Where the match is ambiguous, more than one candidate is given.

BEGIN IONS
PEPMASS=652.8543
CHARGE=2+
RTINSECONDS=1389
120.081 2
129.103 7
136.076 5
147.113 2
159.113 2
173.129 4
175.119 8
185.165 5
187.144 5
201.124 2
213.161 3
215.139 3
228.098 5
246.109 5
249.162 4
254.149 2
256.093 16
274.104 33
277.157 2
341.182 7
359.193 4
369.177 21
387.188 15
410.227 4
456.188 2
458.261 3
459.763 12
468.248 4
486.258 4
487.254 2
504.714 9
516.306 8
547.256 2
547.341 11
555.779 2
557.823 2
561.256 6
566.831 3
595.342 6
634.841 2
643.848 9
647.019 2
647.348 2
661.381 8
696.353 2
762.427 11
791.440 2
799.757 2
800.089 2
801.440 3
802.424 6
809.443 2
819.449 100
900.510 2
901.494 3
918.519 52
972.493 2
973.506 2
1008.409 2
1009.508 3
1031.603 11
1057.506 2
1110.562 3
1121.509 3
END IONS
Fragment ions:
819.449,y7
918.519,y8
274.104,b3
369.177,b4-H2O
256.093,b3-H2O
387.188,b4
459.763,y8^2
547.341,y4
762.427,y6
1031.603,y9
643.848,prec-H2O^2
661.381,y5
516.306,y9^2
175.119,y1
595.342,y11^2
802.424,y7-NH3
246.109,a3
185.165,int(LV-CO)
187.144,int(TL-CO)
410.227,y7^2
359.193,a4
468.248,b5-H2O
486.258,b5
566.831,y10^2
901.494,y8-NH3
215.139,int(TL)
801.440,y7-H2O
458.261,a5
213.161,int(LV)
557.823,y10-H2O^2
120.081,imm(F)
900.510,y8-H2O
Suggested sequence: DGTLVGTNPFKR 99%
Mods: none; Calculated monoisotopic mass: 1303.6884 Da; Mass error: +4.3 ppm; Matched intensity: 80%; From protein: F420-dependent formate dehydrogenase 1 subunit alpha (fdhA1, Q6LXQ1); Species: Methanococcus maripaludis; Measured neutral mass: 1303.694 Da; Order not shown by the fragments: P9-K11

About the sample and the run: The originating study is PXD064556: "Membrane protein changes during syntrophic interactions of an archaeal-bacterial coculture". The study covers Nitratidesulfovibrio vulgaris str. Hildenborough and Methanococcus maripaludis S2. Experimental condition: treatment: monoculture; material: whole cells; medium: CCMA medium, anaerobic, 37 °C; time: stationary phase. The enzyme used for digestion was trypsin. Tandem mass spectra were obtained on Orbitrap Exploris 480 by means of HCD fragmentation.